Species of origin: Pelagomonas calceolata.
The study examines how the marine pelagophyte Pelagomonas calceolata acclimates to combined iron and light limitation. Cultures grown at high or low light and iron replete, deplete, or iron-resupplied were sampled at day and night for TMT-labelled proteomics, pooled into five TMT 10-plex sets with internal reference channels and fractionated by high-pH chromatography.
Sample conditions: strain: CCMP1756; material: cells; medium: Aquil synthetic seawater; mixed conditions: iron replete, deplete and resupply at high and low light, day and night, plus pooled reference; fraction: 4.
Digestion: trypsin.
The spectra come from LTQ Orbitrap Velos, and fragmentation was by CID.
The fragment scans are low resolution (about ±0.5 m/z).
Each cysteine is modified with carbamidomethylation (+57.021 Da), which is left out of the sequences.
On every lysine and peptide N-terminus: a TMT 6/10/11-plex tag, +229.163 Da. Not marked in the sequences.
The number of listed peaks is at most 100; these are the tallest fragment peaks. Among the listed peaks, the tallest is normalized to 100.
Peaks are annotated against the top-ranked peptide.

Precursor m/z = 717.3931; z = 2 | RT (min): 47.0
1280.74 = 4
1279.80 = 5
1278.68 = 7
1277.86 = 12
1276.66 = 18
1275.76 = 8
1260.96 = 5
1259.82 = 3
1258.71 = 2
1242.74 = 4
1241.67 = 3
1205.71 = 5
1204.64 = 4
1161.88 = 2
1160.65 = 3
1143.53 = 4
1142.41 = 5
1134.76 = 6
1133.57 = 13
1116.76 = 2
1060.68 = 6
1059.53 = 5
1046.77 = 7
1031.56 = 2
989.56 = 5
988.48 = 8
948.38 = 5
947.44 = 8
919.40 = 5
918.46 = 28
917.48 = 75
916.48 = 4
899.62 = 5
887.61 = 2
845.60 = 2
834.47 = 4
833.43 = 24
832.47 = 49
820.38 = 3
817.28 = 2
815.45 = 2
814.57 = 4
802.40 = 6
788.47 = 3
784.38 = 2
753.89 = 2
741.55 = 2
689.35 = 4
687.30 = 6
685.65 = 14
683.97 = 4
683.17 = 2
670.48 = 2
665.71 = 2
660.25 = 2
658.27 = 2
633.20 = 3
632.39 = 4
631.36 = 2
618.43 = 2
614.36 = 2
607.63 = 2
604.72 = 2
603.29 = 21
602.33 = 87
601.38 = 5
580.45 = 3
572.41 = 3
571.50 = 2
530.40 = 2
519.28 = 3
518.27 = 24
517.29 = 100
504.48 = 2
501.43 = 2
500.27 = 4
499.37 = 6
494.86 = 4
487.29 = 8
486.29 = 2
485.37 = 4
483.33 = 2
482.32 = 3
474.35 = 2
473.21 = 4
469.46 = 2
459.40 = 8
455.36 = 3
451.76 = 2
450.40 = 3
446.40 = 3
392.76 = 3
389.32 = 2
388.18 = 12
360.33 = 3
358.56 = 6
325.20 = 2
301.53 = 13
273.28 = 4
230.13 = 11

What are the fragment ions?
446.40,y4
517.29,y5 +A
632.39,y6 +D
832.47,y8 +LS
947.44,y9 +D
1133.57,y11 +SV
388.18,b2 +AS
487.29,b3 +V
602.33,b4 +D
802.40,b6 +LS
917.48,b7 +D
988.48,b8 +A
1059.53,b9 +A
1160.65,b10 +T
499.37,y5-H2O
614.36,y6-H2O
784.38,b6-H2O
1241.67,b11-H2O
273.28,a1
459.40,a3
389.32,b2 13C
518.27,y5 13C
603.29,b4 13C
833.43,y8 13C
918.46,b7 13C
948.38,y9 13C
989.56,b8 13C
1134.76,y11 13C

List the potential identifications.
ASVDLSDAATVR [secure]

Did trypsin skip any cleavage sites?
No site was missed.